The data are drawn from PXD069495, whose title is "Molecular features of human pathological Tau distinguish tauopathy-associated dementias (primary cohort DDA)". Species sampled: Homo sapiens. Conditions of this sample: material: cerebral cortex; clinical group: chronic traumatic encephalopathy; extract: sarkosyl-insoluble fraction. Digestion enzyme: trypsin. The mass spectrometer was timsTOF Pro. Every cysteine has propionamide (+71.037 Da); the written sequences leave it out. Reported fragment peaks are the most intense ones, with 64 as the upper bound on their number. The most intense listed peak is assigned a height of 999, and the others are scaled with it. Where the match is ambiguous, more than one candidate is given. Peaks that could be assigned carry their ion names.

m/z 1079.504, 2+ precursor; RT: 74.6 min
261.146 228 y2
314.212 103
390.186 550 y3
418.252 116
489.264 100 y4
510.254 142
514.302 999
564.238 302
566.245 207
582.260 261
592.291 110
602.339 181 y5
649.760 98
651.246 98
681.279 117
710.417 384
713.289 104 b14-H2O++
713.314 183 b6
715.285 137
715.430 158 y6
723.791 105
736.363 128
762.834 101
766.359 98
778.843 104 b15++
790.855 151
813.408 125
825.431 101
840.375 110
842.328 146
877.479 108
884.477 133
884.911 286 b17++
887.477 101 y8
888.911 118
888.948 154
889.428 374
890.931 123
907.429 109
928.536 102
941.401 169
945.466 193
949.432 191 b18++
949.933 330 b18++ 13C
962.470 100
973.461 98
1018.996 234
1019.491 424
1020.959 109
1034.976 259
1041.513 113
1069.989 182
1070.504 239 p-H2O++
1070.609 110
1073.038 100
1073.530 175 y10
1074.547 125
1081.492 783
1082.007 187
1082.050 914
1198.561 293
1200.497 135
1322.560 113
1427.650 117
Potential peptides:
1. SVH(ox)CQAGDTVGEGDLLVELE (confidence 35%)
2. another sequence or form (confidence 65%)
Neutral mass: 2156.993 Da